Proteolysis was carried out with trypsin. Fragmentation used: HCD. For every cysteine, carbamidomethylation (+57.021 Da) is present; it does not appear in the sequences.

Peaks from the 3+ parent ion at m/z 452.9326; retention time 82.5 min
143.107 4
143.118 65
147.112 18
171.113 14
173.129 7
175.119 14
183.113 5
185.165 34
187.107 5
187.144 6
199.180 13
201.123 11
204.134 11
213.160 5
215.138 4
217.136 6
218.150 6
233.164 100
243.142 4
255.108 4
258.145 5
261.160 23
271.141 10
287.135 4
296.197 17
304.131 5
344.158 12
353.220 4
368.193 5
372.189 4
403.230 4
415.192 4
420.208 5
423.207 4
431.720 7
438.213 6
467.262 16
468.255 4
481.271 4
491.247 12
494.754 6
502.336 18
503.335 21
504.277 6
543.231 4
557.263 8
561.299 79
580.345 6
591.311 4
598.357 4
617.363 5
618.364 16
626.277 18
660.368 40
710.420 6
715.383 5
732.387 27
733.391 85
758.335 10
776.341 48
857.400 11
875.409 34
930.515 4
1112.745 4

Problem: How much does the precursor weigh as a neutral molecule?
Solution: Applying (m/z − 1.00728) × 3 yields 1355.776 Da.

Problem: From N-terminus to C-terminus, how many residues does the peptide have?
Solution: 15 residues long.

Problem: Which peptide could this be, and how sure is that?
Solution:
#1 VTIIGGGVVGTNAAK 0.99

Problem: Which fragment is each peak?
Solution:
147.112: y(1)
173.129: a(2)
183.113: b(2)-H2O
201.123: b(2)
218.150: y(2)
258.145: internal VGT
271.141: internal GGGV
287.135: internal TNA
296.197: b(3)-H2O
344.158: internal GTNA
372.189: internal VGTN
403.230: y(4)
504.277: y(5)
561.299: y(6)
580.345: b(7)-H2O
598.357: b(7)
660.368: y(7)

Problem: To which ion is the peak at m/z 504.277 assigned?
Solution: mz=504.277; ion=y(5); description=the last 5 residues (TNAAK), charge 1+